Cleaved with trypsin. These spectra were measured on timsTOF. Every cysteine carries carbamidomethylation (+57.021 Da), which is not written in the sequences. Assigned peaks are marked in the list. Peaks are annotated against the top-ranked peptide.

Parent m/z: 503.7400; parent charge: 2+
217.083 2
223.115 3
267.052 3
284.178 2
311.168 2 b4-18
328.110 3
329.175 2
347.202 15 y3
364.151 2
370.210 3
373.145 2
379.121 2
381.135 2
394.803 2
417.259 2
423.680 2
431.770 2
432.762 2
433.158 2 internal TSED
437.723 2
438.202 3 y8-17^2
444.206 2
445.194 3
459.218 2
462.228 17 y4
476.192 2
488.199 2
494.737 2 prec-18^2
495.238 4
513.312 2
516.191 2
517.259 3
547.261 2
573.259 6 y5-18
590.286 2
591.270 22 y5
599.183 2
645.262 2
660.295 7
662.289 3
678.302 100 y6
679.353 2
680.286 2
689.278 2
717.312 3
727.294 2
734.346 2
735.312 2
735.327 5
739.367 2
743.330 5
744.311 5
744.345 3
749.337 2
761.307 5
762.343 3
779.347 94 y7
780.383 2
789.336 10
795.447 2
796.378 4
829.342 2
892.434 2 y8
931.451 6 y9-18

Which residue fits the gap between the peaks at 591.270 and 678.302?
The two peaks differ by 87.032; this matches serine (S), residue mass 87.032.

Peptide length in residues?
Number of residues: 10.

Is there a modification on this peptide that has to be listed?
The answer is no.

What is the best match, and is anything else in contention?
GGLTSEDTAR
How sure: 99%

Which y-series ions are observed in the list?
y3, y4, y5, y6, y7 and y8.